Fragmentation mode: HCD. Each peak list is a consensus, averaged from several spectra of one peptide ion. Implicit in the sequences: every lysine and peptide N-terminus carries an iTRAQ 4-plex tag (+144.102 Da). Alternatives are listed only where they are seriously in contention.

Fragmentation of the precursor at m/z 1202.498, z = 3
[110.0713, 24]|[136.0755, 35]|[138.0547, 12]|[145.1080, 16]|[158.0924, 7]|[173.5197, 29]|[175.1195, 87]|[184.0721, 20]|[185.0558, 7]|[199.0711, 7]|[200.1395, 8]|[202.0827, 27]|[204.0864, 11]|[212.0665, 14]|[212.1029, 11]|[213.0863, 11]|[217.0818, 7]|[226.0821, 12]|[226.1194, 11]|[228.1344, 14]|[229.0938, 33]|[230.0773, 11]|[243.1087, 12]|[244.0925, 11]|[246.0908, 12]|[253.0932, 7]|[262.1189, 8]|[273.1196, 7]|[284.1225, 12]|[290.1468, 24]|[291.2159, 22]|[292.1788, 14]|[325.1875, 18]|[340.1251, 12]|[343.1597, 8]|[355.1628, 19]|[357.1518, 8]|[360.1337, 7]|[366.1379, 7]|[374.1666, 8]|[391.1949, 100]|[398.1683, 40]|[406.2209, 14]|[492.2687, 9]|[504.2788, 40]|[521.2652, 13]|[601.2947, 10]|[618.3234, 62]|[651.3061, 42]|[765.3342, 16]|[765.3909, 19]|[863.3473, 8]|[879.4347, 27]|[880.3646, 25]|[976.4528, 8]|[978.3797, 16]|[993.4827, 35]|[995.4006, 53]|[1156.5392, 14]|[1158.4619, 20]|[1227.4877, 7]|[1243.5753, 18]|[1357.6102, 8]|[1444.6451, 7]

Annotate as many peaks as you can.
136.0755	Imm-Y
145.1080	tag ion
158.0924	y1-NH3
175.1195	y1
184.0721	int(SN-H2O)
199.0711	int(TD-H2O)
200.1395	int(NI-CO)
202.0827	int(SN)
217.0818	int(TD)
228.1344	int(NI)
229.0938	int(NN)
230.0773	int(ND)
243.1087	int(NQ)
246.0908	int(NM)
262.1189	int(NF)
273.1196	y2-NH3
290.1468	y2
292.1788	b1
357.1518	int(NQN)
360.1337	int(NNM)
374.1666	y3-NH3
391.1949	y3
406.2209	b2
492.2687	a3
504.2788	y4
601.2947	y5-NH3
618.3234	y5
651.3061	b4
765.3909	y6
863.3473	b6-NH3
879.4347	y7
976.4528	y8-NH3
978.3797	b7-NH3
993.4827	y8
995.4006	b7
1156.5392	y9
1158.4619	b8
1227.4877	b9-H2O
1243.5753	y10
1357.6102	y11
1444.6451	y12

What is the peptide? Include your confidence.
FNNMNDDYSNQNNMNSNSNSYNNFNITDR
How sure: high
Other possibilities: none close

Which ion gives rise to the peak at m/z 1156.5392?
m/z 1156.5392 = y9; the last 9 residues (YNNFNITDR), charge 1+.

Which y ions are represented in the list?
y1, y2, y3, y4, y5, y6, y7, y8, y9, y10, y11 and y12.

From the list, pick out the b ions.
b1, b2, b4, b7 and b8.